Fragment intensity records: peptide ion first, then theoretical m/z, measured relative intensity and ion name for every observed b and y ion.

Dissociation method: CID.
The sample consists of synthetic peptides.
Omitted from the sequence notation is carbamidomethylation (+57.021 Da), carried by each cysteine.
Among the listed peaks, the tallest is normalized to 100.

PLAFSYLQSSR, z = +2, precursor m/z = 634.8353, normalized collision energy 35
pico 211.144 intens. 18.6 b2+
pico 262.151 intens. 4.4 y2+
pico 282.181 intens. 28.9 b3+
pico 349.183 intens. 17.2 y3+
pico 377.198 intens. 0.1 y6++
pico 420.714 intens. 0.4 y7++
pico 429.250 intens. 19.0 b4+
pico 477.242 intens. 26.1 y4+
pico 494.248 intens. 1.4 y8++
pico 516.282 intens. 11.1 b5+
pico 529.767 intens. 1.9 y9++
pico 586.309 intens. 2.1 y10++
pico 590.326 intens. 31.7 y5+
pico 679.345 intens. 7.7 b6+
pico 753.389 intens. 39.4 y6+
pico 792.429 intens. 11.1 b7+
pico 840.421 intens. 74.9 y7+
pico 920.488 intens. 10.8 b8+
pico 987.489 intens. 60.5 y8+
pico 1007.520 intens. 4.4 b9+
pico 1058.526 intens. 100.0 y9+
pico 1094.552 intens. 2.0 b10+
pico 1171.611 intens. 8.3 y10+

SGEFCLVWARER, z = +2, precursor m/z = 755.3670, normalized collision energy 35
pico 274.103 intens. 6.7 b3+
pico 304.162 intens. 4.2 y2+
pico 408.727 intens. 1.1 y6++
pico 421.172 intens. 8.1 b4+
pico 460.263 intens. 2.6 y3+
pico 465.269 intens. 3.9 y7++
pico 531.300 intens. 5.4 y4+
pico 545.285 intens. 7.4 y8++
pico 581.202 intens. 4.5 b5+
pico 618.819 intens. 100.0 y9++
pico 668.311 intens. 0.8 b11++
pico 683.340 intens. 9.8 y10++
pico 694.286 intens. 7.8 b6+
pico 711.851 intens. 3.4 y11++
pico 717.379 intens. 18.0 y5+
pico 793.355 intens. 6.8 b7+
pico 816.448 intens. 6.9 y6+
pico 929.532 intens. 3.3 y7+
pico 979.434 intens. 2.7 b8+
pico 1050.471 intens. 2.5 b9+
pico 1089.562 intens. 2.9 y8+
pico 1206.572 intens. 6.6 b10+
pico 1236.631 intens. 0.5 y9+
pico 1335.615 intens. 32.9 b11+
pico 1365.673 intens. 0.3 y10+
pico 1422.695 intens. 0.1 y11+

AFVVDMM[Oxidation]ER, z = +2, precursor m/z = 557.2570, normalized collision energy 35
pico 175.119 intens. 1.5 y1+
pico 219.113 intens. 39.7 b2+
pico 304.162 intens. 7.2 y2+
pico 318.181 intens. 50.3 b3+
pico 398.670 intens. 1.8 y6++
pico 417.250 intens. 27.5 b4+
pico 448.204 intens. 49.2 y7++
pico 451.197 intens. 10.5 y3+
pico 521.738 intens. 4.9 y8++
pico 532.277 intens. 12.6 b5+
pico 582.237 intens. 18.5 y4+
pico 663.317 intens. 5.0 b6+
pico 697.264 intens. 81.7 y5+
pico 796.333 intens. 100.0 y6+
pico 810.352 intens. 4.6 b7+
pico 895.401 intens. 55.2 y7+
pico 939.395 intens. 4.0 b8+

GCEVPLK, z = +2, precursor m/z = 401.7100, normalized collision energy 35
pico 147.113 intens. 4.0 y1+
pico 218.059 intens. 35.9 b2+
pico 260.197 intens. 1.8 y2+
pico 293.184 intens. 0.1 y5++
pico 347.102 intens. 16.4 b3+
pico 357.250 intens. 41.0 y3+
pico 373.199 intens. 9.9 y6++
pico 446.170 intens. 20.5 b4+
pico 456.318 intens. 26.4 y4+
pico 543.223 intens. 1.4 b5+
pico 585.361 intens. 100.0 y5+
pico 656.307 intens. 8.8 b6+
pico 745.391 intens. 0.1 y6+

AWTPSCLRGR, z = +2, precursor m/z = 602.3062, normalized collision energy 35
pico 175.119 intens. 8.0 y1+
pico 232.140 intens. 10.1 y2+
pico 258.124 intens. 46.0 b2+
pico 331.182 intens. 2.7 y5++
pico 359.171 intens. 22.4 b3+
pico 374.698 intens. 4.4 y6++
pico 388.242 intens. 9.8 y3+
pico 423.224 intens. 96.7 y7++
pico 456.224 intens. 26.9 b4+
pico 473.748 intens. 100.0 y8++
pico 515.250 intens. 22.5 b9++
pico 543.256 intens. 9.1 b5+
pico 566.788 intens. 14.3 y9++
pico 661.356 intens. 24.5 y5+
pico 703.287 intens. 1.1 b6+
pico 748.388 intens. 4.2 y6+
pico 816.371 intens. 2.9 b7+
pico 845.441 intens. 46.2 y7+
pico 946.489 intens. 23.4 y8+
pico 972.472 intens. 9.9 b8+
pico 1029.493 intens. 17.3 b9+
pico 1132.568 intens. 0.6 y9+

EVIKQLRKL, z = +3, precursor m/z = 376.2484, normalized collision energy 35
pico 132.102 intens. 1.4 y1+
pico 208.653 intens. 0.1 y3++
pico 229.118 intens. 0.6 b2+
pico 260.197 intens. 0.7 y2+
pico 265.195 intens. 0.9 y4++
pico 329.224 intens. 2.3 y5++
pico 342.202 intens. 0.2 b3+
pico 393.271 intens. 18.3 y6++
pico 416.298 intens. 1.9 y3+
pico 434.274 intens. 2.8 b7++
pico 449.813 intens. 19.4 y7++
pico 470.297 intens. 0.3 b4+
pico 498.322 intens. 100.0 b8++
pico 529.382 intens. 1.2 y4+
pico 598.356 intens. 0.1 b5+
pico 657.441 intens. 1.3 y5+
pico 711.440 intens. 0.1 b6+
pico 785.536 intens. 0.1 y6+
pico 867.541 intens. 0.4 b7+

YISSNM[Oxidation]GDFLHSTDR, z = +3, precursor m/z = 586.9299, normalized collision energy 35
pico 175.119 intens. 0.4 y1+
pico 196.100 intens. 0.1 y3++
pico 277.155 intens. 5.0 b2+
pico 290.146 intens. 0.1 y2+
pico 308.146 intens. 0.7 y5++
pico 364.187 intens. 1.0 b3+
pico 391.194 intens. 0.6 y3+
pico 438.222 intens. 2.2 y7++
pico 451.219 intens. 0.1 b4+
pico 478.226 intens. 1.0 y4+
pico 524.246 intens. 1.5 y9++
pico 565.262 intens. 2.2 b5+
pico 597.764 intens. 1.5 y10++
pico 615.284 intens. 1.1 y5+
pico 641.282 intens. 0.6 b11++
pico 654.786 intens. 3.7 y11++
pico 684.798 intens. 0.4 b12++
pico 698.302 intens. 6.3 y12++
pico 712.297 intens. 0.4 b6+
pico 728.369 intens. 0.4 y6+
pico 735.322 intens. 0.3 b13++
pico 741.818 intens. 100.0 y13++
pico 769.319 intens. 3.0 b7+
pico 792.835 intens. 0.8 b14++
pico 798.360 intens. 1.9 y14++
pico 875.437 intens. 0.5 y7+
pico 884.345 intens. 0.5 b8+
pico 990.464 intens. 0.1 y8+
pico 1031.414 intens. 0.1 b9+
pico 1047.485 intens. 0.1 y9+
pico 1144.498 intens. 0.1 b10+
pico 1308.564 intens. 0.3 y11+

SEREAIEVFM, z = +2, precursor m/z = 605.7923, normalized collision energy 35
pico 217.082 intens. 0.7 b2+
pico 287.135 intens. 0.1 b5++
pico 297.127 intens. 54.4 y2+
pico 373.183 intens. 2.1 b3+
pico 396.195 intens. 6.9 y3+
pico 408.198 intens. 2.0 b7++
pico 457.733 intens. 20.9 b8++
pico 502.226 intens. 2.1 b4+
pico 525.238 intens. 17.6 y4+
pico 531.267 intens. 100.0 b9++
pico 562.276 intens. 2.5 y9++
pico 573.263 intens. 15.0 b5+
pico 638.322 intens. 2.6 y5+
pico 686.347 intens. 23.4 b6+
pico 709.359 intens. 0.3 y6+
pico 815.389 intens. 22.3 b7+
pico 838.401 intens. 0.8 y7+
pico 914.458 intens. 94.3 b8+
pico 994.503 intens. 0.9 y8+
pico 1061.526 intens. 18.7 b9+

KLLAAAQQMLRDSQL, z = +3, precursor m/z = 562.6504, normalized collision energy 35
pico 178.139 intens. 0.1 b3++
pico 242.186 intens. 1.9 b2+
pico 249.176 intens. 0.4 b5++
pico 260.160 intens. 1.7 y2+
pico 347.193 intens. 0.5 y3+
pico 348.724 intens. 2.7 b7++
pico 355.270 intens. 1.9 b3+
pico 366.206 intens. 1.3 y6++
pico 412.753 intens. 4.1 b8++
pico 426.307 intens. 1.6 b4+
pico 462.219 intens. 2.0 y4+
pico 478.273 intens. 13.1 b9++
pico 497.345 intens. 10.5 b5+
pico 534.815 intens. 42.6 b10++
pico 568.382 intens. 0.8 b6+
pico 595.303 intens. 1.0 y10++
pico 612.866 intens. 6.3 b11++
pico 618.321 intens. 2.8 y5+
pico 630.822 intens. 0.9 y11++
pico 666.340 intens. 1.2 y12++
pico 670.379 intens. 3.7 b12++
pico 696.440 intens. 2.7 b7+
pico 713.895 intens. 13.4 b13++
pico 722.882 intens. 5.6 y13++
pico 731.405 intens. 3.3 y6+
pico 777.925 intens. 100.0 b14++
pico 824.499 intens. 1.5 b8+
pico 862.445 intens. 2.0 y7+
pico 955.539 intens. 0.5 b9+
pico 990.504 intens. 0.8 y8+
pico 1068.623 intens. 0.1 b10+
pico 1118.562 intens. 0.1 y9+
pico 1189.599 intens. 0.1 y10+
pico 1224.724 intens. 0.1 b11+
pico 1331.674 intens. 0.1 y12+

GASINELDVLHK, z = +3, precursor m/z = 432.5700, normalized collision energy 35
pico 129.066 intens. 3.9 b2+
pico 147.113 intens. 0.4 y1+
pico 199.132 intens. 14.4 y3++
pico 216.098 intens. 1.6 b3+
pico 248.666 intens. 2.4 y4++
pico 284.172 intens. 0.8 y2+
pico 306.179 intens. 0.7 y5++
pico 329.182 intens. 0.7 b4+
pico 362.721 intens. 3.8 y6++
pico 397.256 intens. 1.1 y3+
pico 443.225 intens. 0.3 b5+
pico 484.264 intens. 21.8 y8++
pico 496.324 intens. 0.9 y4+
pico 540.806 intens. 13.3 y9++
pico 572.267 intens. 0.2 b6+
pico 575.299 intens. 6.1 b11++
pico 584.322 intens. 100.0 y10++
pico 611.351 intens. 2.3 y5+
pico 724.435 intens. 0.3 y6+
pico 800.378 intens. 0.2 b8+
pico 853.478 intens. 0.1 y7+
pico 899.447 intens. 0.1 b9+
pico 967.521 intens. 0.1 y8+